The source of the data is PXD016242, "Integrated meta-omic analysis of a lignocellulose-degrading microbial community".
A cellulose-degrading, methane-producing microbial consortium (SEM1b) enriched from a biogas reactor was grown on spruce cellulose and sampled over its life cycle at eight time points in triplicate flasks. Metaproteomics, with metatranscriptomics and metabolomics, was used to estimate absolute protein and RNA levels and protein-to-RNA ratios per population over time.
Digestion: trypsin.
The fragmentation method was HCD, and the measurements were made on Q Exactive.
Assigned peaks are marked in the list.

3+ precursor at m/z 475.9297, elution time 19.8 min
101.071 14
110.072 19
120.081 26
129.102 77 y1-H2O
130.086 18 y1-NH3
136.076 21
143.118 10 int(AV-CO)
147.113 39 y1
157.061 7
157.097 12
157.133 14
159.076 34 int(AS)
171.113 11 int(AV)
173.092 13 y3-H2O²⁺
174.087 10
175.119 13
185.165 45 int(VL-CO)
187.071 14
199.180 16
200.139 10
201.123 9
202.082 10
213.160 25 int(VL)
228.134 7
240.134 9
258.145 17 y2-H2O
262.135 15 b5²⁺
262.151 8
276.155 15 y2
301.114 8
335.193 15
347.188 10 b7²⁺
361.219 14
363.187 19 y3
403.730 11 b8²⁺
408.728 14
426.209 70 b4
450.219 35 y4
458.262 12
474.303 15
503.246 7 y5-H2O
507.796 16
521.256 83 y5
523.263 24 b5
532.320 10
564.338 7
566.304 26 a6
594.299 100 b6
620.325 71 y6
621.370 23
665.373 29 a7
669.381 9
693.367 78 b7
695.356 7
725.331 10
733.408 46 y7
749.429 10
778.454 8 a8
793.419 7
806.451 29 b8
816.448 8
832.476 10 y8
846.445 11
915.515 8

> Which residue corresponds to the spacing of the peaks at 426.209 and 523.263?
The residue matching the gap of 97.054 is proline (P), residue mass 97.053.

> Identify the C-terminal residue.
The residue is lysine (K).

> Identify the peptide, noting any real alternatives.
RPGDPAVLVASSEK (secure)
Likely co-fragmented peptide: DANIVVFHAGTKR/3 at m/z 476.60, with 175.119 (y1); 187.071 (b2); 301.114 (b3); 532.320 (y5); 669.381 (y6); 816.448 (y7); 915.515 (y8)